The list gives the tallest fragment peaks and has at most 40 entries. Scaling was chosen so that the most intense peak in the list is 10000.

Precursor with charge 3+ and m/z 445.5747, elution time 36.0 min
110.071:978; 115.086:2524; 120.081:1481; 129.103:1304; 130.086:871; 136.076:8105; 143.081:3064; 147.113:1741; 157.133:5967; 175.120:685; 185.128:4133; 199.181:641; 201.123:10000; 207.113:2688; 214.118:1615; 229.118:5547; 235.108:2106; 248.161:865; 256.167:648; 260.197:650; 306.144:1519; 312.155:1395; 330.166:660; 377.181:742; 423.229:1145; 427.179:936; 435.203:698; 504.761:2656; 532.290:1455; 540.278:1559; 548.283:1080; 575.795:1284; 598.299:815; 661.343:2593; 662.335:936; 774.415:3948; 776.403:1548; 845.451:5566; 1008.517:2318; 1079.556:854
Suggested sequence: LAAAYALEHFTK, 0.99
Molecular formula: C63H95N15O17
Calculated monoisotopic mass: 1333.7030 Da
Backbone bonds with an ion: 8 of 11
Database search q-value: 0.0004
Observed mass: 1333.702 Da
Cleavage: one end was not made by the enzyme
Order taken from the database: L1-A2, L7-E8, H9-F10
Ions assigned:
110.071:978 "immonium H"; 115.086:2524 "internal-AA-CO"; 120.081:1481 "immonium F"; 129.103:1304 "y1-H2O"; 130.086:871 "y1-NH3"; 136.076:8105 "immonium Y"; 143.081:3064 "internal-AA"; 147.113:1741 "y1"; 157.133:5967 "a2"; 175.120:685 "unknown"; 185.128:4133 "b2"; 199.181:641 "unknown"; 201.123:10000 "unknown"; 207.113:2688 "internal-AY-CO"; 214.118:1615 "internal-AAA"; 229.118:5547 "unknown"; 235.108:2106 "internal-AY"; 248.161:865 "y2"; 256.167:648 "b3"; 260.197:650 "unknown"; 306.144:1519 "internal-AAY"; 312.155:1395 "unknown"; 330.166:660 "unknown"; 377.181:742 "internal-AAAY"; 423.229:1145 "y7^2+"; 427.179:936 "unknown"; 435.203:698 "unknown"; 504.761:2656 "y8^2+"; 532.290:1455 "y4"; 540.278:1559 "y9^2+"; 548.283:1080 "unknown"; 575.795:1284 "y10^2+"; 598.299:815 "unknown"; 661.343:2593 "unknown"; 662.335:936 "unknown"; 774.415:3948 "y6"; 776.403:1548 "unknown"; 845.451:5566 "y7"; 1008.517:2318 "y8"; 1079.556:854 "y9"

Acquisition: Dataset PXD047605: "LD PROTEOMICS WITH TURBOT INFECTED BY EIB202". Material from Scophthalmus maximus was analysed. Sample conditions: material: liver lipid droplets; time: 48 hours post-injection; treatment: PBS injection (control). Enzyme used for proteolysis: trypsin. Run on Q Exactive HF, fragmented with HCD.